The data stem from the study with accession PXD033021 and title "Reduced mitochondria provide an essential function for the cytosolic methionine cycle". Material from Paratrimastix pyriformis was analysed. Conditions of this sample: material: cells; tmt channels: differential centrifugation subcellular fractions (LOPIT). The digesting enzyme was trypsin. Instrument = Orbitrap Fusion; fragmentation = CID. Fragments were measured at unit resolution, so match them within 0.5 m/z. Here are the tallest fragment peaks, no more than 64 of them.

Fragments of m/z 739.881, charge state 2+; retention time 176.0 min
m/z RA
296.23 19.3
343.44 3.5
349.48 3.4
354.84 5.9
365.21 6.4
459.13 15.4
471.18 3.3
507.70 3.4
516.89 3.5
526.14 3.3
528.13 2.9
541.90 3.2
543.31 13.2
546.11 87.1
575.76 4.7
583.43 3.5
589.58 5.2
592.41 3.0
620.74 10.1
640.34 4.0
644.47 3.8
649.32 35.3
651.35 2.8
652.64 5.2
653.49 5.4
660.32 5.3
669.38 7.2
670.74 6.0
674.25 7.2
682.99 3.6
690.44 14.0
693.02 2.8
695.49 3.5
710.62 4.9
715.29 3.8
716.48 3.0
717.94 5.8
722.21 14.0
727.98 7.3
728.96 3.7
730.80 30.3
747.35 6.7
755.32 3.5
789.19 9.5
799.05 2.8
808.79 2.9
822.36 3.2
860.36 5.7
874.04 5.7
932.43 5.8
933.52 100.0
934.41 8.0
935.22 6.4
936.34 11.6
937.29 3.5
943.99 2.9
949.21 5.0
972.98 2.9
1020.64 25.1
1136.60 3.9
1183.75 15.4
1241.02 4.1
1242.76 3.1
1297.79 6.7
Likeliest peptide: [+229.1629]-LSIFGWSYGGY [99%]
Mods: a TMT 6/10/11-plex tag on the N-terminus
Formula: C70[13C]4H100N13[15N]O18
Calculated monoisotopic mass: 1477.7445 Da
Intensity explained: 60%
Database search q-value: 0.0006
Protein: Dipeptidyl aminopeptidase B (PAPYR_5203, A0ABQ8UI67)
Residues: 655-665
Taxon: Paratrimastix pyriformis
Termini: one end was not made by the enzyme
Order not shown by the fragments: S2-I3
Assigned peaks: b6+ = 933.52 | y5+ = 546.11 | precursor-H2O++ = 730.80 | b7+ = 1020.64 | y3+ = 296.23 | b8+ = 1183.75 | y4+ = 459.13 | b4+ = 690.44 | b3+ = 543.31 | y8+ = 936.34 | y7+ = 789.19 | b6+ isotope = 934.41 | b5+ = 747.35 | b10+ = 1297.79 | y10+ = 1136.60 | y8+ isotope = 937.29 | y5-H2O+ = 528.13